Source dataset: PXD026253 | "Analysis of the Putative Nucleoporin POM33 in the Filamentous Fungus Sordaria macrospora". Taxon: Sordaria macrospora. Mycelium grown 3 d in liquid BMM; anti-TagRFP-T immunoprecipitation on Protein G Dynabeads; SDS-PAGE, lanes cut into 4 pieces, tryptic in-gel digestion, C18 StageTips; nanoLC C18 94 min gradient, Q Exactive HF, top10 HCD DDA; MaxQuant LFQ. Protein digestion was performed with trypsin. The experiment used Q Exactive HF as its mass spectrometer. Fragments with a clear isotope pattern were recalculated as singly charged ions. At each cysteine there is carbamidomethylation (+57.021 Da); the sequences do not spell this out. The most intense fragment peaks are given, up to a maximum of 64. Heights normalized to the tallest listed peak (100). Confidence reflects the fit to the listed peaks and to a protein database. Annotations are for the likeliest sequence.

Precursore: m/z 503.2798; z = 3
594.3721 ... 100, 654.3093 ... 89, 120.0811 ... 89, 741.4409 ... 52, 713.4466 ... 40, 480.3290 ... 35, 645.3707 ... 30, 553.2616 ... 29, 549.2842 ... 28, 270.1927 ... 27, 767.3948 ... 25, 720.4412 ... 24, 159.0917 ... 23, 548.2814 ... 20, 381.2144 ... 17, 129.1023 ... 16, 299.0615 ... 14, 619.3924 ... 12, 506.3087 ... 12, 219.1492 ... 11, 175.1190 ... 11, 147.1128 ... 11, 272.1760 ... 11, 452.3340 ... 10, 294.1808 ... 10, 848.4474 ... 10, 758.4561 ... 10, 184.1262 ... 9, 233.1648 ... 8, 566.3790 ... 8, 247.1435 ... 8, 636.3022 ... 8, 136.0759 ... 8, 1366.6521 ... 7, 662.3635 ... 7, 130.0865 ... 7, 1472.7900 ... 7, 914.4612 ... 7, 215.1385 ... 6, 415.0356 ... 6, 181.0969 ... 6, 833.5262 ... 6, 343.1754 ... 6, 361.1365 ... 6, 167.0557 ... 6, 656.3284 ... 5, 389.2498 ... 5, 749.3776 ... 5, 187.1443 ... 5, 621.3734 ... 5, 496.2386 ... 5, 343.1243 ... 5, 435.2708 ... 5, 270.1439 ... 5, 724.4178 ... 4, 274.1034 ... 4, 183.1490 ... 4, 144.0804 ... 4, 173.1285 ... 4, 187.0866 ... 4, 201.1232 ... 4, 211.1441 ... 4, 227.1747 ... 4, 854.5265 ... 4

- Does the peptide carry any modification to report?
  Modifications to report: none.

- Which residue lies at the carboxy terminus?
  K, lysine.

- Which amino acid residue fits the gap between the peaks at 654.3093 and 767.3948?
  Gap of 113.0855 observed, consistent with residue mass 113.0841 for leucine or isoleucine (L/I).

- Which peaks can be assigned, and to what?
  147.11 -> y1, 294.18 -> y2, 381.21 -> y3, 496.24 -> y4, 553.26 -> y5, 654.31 -> y6, 767.39 -> y7, 914.46 -> y8, 270.19 -> b2, 184.13 -> b3^2+, 480.33 -> b4, 594.37 -> b5, 741.44 -> b6, 854.53 -> b7, 129.10 -> y1-H2O, 130.09 -> y1-NH3, 636.30 -> y6-H2O, 749.38 -> y7-H2O, 175.12 -> b3-H2O^2+, 724.42 -> b6-NH3, 452.33 -> a4, 566.38 -> a5, 713.45 -> a6, 183.15 -> int. LP-CO, 187.14 -> int. LT-CO, 211.14 -> int. LP, 215.14 -> int. LT, 274.10 -> int. TGD, 361.14 -> int. TGDS, 120.08 -> imm F

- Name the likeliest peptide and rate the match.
  RLPLNFLTGDSFK
Confidence in the match: 0.99
Next best: none